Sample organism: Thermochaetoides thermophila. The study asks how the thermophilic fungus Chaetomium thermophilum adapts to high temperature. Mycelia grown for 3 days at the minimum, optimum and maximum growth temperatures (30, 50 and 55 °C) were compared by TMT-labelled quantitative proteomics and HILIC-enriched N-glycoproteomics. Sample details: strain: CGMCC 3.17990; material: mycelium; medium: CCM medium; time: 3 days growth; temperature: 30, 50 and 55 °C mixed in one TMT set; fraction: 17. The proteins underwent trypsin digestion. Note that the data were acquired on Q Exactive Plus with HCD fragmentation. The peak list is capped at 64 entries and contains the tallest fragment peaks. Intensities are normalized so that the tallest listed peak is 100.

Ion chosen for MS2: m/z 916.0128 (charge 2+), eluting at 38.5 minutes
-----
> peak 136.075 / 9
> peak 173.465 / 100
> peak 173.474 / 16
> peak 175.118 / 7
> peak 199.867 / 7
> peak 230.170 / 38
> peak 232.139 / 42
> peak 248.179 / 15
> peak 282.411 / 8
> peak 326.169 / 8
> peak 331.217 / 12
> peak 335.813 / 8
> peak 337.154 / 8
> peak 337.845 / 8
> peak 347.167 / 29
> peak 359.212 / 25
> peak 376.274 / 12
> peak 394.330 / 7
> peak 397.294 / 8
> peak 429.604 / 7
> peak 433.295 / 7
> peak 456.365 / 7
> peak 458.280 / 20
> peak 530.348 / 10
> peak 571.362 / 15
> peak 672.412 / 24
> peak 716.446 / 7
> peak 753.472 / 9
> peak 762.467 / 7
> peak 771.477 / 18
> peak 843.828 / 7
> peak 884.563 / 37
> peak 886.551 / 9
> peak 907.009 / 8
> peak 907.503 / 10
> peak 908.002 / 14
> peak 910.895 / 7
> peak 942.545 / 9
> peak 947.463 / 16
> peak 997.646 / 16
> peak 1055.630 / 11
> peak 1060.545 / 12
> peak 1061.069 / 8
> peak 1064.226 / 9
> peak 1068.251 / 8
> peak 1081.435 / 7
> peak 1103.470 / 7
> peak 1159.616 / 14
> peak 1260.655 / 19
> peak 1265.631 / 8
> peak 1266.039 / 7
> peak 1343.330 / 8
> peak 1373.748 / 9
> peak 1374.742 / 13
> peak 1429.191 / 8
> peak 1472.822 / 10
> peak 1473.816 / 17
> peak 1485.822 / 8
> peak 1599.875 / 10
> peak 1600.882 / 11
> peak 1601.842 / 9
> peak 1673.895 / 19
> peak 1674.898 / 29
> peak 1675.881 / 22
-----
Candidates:
1. [TMT6plex]-EVLTVLLQLMDDGR, very high, 99%
PTMs: a TMT 6/10/11-plex tag on the N-terminus; Calculated mass: 1830.0124 Da; Bond coverage: 10 of 13; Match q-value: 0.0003
Peak annotations: y_2 232.14, intact tag 230.17, b_6 884.56, y_3 347.17, b_1 359.21, b_4 672.41, b_2 458.28, y_11 1260.66, b_5 771.48, y_13 isotope 1473.82, y_8 947.46, b_7 997.65, b_3 571.36, precursor-NH3++ isotope 908.00, y_10 1159.62, y_12 isotope 1374.74, y_9 1060.55, a_1 331.22, b_12 isotope 1600.88, b_12 1599.88, precursor-NH3++ 907.50, y_13 1472.82, y_12 1373.75, b_5-H2O 753.47, precursor-H2O++ 907.01, y_1 175.12